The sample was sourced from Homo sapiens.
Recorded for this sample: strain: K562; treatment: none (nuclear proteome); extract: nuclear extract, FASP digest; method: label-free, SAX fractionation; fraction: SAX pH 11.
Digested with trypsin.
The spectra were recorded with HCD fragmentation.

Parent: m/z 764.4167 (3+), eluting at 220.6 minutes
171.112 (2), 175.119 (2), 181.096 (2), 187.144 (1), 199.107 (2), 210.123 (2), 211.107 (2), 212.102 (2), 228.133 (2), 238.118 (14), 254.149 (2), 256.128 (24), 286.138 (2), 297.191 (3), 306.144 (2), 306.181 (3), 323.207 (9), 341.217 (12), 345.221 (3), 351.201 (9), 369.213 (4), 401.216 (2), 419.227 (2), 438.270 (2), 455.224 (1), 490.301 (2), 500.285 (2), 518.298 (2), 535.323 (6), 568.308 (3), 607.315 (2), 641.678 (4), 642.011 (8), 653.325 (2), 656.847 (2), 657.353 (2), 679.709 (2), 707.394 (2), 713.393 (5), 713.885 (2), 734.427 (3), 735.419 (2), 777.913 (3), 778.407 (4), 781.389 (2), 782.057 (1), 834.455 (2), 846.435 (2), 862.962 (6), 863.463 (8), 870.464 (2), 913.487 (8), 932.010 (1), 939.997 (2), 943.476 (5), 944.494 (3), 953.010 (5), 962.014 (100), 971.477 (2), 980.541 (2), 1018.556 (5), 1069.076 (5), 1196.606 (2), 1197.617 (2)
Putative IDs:
1. GPTLPTGLELVNRPPSSTELGR 0.99
Mods: none
Theoretical neutral mass: 2290.2281 Da
Matched intensity: 72%
Bonds covered: 14 of 21
Protein: Histone-lysine N-methyltransferase 2D (KMT2D, O14686)
Protein positions: 2954-2975
Protein's organism: Homo sapiens
Fragment annotation:
962.014 y18^2+
256.128 b3
238.118 b3-H2O
341.217 a4
351.201 b4-H2O
863.463 y16^2+ 13C
913.487 y17^2+
862.962 y16^2+
943.476 y9
1018.556 y19^2+
713.393 y13^2+
953.010 y18-H2O^2+
1069.076 y20^2+
369.213 b4
777.913 y14^2+
345.221 y3
175.119 y1
181.096 int(PT-H2O)
171.112 int(GL)
228.133 a3
1197.617 y11-NH3 13C
657.353 y12^2+ 13C
656.847 y12^2+
199.107 int(PT)
834.455 y15^2+
607.315 y11^2+
1196.606 y11-NH3
846.435 y8